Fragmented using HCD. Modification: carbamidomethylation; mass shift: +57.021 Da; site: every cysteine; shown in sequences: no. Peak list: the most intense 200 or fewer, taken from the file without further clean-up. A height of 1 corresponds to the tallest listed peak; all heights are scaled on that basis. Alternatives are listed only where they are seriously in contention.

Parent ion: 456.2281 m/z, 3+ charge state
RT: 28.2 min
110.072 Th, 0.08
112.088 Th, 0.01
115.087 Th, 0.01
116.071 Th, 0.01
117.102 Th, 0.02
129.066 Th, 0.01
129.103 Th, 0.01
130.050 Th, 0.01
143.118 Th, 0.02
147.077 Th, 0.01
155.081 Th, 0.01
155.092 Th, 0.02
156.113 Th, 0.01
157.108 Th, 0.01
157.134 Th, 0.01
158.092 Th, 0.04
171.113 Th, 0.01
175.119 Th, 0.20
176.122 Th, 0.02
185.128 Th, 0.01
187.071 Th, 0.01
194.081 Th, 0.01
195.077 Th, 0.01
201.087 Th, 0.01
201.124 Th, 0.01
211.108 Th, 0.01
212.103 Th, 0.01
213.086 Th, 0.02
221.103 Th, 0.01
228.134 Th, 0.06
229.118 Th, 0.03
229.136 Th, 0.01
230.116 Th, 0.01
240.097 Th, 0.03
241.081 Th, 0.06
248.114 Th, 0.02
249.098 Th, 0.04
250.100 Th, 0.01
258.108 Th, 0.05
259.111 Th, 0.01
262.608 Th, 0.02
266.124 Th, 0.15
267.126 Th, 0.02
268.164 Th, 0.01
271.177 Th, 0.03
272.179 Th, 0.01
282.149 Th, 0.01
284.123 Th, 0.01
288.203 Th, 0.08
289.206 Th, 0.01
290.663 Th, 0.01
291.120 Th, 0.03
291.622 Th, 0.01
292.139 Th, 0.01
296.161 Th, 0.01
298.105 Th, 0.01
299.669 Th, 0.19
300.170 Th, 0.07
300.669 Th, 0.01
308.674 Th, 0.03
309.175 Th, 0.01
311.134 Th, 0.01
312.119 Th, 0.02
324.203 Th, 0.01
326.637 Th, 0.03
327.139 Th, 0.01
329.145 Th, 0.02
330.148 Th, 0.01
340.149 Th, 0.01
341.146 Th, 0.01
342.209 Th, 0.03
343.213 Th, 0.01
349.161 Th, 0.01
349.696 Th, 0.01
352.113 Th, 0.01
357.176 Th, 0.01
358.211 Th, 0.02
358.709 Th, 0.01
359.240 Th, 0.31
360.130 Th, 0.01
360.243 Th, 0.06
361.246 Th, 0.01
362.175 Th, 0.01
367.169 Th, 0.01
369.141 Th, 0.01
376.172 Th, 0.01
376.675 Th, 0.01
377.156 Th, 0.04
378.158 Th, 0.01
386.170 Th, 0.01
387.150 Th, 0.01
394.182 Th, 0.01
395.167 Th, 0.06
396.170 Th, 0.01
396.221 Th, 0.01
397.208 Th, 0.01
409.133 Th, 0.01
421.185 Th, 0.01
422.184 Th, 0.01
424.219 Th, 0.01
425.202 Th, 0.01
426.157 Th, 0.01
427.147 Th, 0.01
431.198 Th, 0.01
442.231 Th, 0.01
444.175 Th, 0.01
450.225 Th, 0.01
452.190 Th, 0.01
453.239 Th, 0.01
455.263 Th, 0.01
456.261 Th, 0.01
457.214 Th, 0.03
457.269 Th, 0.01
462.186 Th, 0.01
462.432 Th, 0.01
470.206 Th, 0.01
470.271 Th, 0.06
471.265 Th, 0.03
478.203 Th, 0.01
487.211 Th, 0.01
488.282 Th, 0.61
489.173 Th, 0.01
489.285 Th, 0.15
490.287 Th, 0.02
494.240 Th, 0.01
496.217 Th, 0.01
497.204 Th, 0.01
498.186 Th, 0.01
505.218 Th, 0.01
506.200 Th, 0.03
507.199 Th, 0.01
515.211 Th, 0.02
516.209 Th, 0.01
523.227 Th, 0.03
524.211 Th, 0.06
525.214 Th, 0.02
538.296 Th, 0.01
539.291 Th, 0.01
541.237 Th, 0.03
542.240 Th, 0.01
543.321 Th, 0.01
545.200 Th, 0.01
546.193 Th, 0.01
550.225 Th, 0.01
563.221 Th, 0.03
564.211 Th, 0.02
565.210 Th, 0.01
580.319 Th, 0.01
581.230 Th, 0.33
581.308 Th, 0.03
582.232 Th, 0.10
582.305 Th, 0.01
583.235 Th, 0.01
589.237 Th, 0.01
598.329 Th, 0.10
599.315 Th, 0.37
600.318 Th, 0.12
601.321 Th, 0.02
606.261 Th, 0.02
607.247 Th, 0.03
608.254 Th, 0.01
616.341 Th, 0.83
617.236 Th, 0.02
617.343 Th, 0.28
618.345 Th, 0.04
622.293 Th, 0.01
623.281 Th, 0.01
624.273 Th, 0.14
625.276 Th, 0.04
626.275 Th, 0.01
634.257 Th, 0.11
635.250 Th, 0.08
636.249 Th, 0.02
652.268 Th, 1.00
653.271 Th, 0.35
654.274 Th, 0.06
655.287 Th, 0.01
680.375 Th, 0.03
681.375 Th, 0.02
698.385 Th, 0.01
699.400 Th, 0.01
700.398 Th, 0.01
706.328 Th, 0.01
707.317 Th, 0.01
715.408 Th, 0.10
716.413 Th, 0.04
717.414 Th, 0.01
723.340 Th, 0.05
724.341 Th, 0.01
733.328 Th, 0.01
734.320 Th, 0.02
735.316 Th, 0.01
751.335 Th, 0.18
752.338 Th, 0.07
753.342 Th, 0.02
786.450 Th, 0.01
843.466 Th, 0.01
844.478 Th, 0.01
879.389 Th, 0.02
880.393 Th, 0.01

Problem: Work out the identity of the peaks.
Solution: 175.119: y1 +R, 288.203: y2 +L, 359.240: y3 +A, 488.282: y4 +E, 616.341: y5 +Q, 308.674: y5(2+), 715.408: y6 +V, 358.211: y6(2+), 786.450: y7 +A, 843.466: y8 +G, 266.124: b2 +HQ, 395.167: b3 +E, 524.211: b4 +E, 262.608: b4(2+), 581.230: b5 +G, 291.120: b5(2+), 652.268: b6 +A, 326.637: b6(2+), 751.335: b7 +V, 376.172: b7(2+), 879.389: b8 +Q, 157.108: y1-H2O, 158.092: y1-NH3, 271.177: y2-NH3, 470.271: y4-H2O, 598.329: y5-H2O, 599.315: y5-NH3, 299.669: y5-H2O(2+), 698.385: y6-NH3, 349.696: y6-NH3(2+), 248.114: b2-H2O, 249.098: b2-NH3, 377.156: b3-H2O, 506.200: b4-H2O, 563.221: b5-H2O, 634.257: b6-H2O, 733.328: b7-H2O, 431.198: b8-H2O(2+), 367.169: a3, 496.217: a4, 624.273: a6, 723.340: a7, 450.225: precursor-H2O(3+), 129.066: internal GA, 143.118: internal AV-CO, 157.134: internal AL-CO, 171.113: internal AV, 185.128: internal AL, 187.071: internal EG, 201.087: internal EA, 228.134: internal VQ, 240.097: internal QE-H2O, 258.108: internal QE, 311.134: internal QEA-H2O, 329.145: internal QEA, 357.176: internal VQE, 369.141: internal QEE-H2O, 387.150: internal QEE, 442.231: internal QEAL, 444.175: internal QEEG, 110.072: H immonium, 112.088: R-NH3 immonium, 176.122: y1 M+1, 229.136: internal VQ M+1, 250.100: b2-NH3 M+1, 259.111: internal QE M+1, 267.126: b2 M+1, 272.179: y2-NH3 M+1, 289.206: y2 M+1, 291.622: b5(2+) M+1, 300.170: y5-H2O(2+) M+1, 300.669: y5-H2O(2+) M+2, 309.175: y5(2+) M+1, 327.139: b6(2+) M+1, 330.148: internal QEA M+1, 358.709: y6(2+) M+1, 360.243: y3 M+1, 361.246: y3 M+2, 376.675: b7(2+) M+1, 378.158: b3-H2O M+1, 396.170: b3 M+1, 489.285: y4 M+1, 490.287: y4 M+2, 507.199: b4-H2O M+1, 525.214: b4 M+1, 582.232: b5 M+1, 583.235: b5 M+2, 600.318: y5-NH3 M+1, 601.321: y5-NH3 M+2, 617.343: y5 M+1, 618.345: y5 M+2, 625.276: a6 M+1, 626.275: a6 M+2, 653.271: b6 M+1, 654.274: b6 M+2, 716.413: y6 M+1, 717.414: y6 M+2, 724.341: a7 M+1, 752.338: b7 M+1, 753.342: b7 M+2, 880.393: b8 M+1

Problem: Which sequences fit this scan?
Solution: HQEEGAVQEALR
Match probability: 0.99

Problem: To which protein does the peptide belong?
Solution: Testis-specific serine kinase substrate (TSKS, Q9UJT2), residues 342 to 353.